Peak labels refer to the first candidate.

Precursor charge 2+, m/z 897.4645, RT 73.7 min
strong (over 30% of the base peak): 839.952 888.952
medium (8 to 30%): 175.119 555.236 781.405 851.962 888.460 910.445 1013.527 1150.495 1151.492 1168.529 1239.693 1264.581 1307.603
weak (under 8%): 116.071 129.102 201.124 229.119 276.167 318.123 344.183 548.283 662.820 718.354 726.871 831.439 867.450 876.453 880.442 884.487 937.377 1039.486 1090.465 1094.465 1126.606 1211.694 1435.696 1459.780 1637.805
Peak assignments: {"y1 +R": 175.119, "y4 +GYC(+57.02)": 555.236, "y6 +LI": 781.405, "y7 +E": 910.445, "y8 +E": 1039.486, "y9 +E": 1168.529, "y10(2+) +R": 662.820, "y11(2+) +K": 726.871, "y13(2+) +LL": 839.952, "b2 +DL": 229.119, "b7": 884.487, "b8 +E": 1013.527, "b9 +L": 1126.606, "b10 +I": 1239.693, "b12 +GY": 1459.780, "y2-NH3": 318.123, "y9-NH3": 1151.492, "y10-NH3": 1307.603, "y11-NH3": 1435.696, "y11-NH3(2+)": 718.354, "y13-NH3(2+)": 831.439, "b7-NH3": 867.450, "a2": 201.124, "a10": 1211.694, "p-H2O(2+)": 888.460, "p-NH3(2+)": 888.952}
Proposed peptide: DLLKREEELIGYC(+57.02)R - very high
Chemical formula: C77H128N22O25S; Calculated mass: 1792.9142 Da; Mass error: +0.2 ppm; Bonds covered: 12 of 13; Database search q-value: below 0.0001; Measured neutral mass: 1792.914 Da; Order not fixed by the main ion series: G11-Y12

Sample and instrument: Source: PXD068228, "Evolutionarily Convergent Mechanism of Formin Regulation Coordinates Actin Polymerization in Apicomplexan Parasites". The material is from Toxoplasma gondii ME49. Proteolytic enzyme: trypsin. Spectrometer: Orbitrap Eclipse.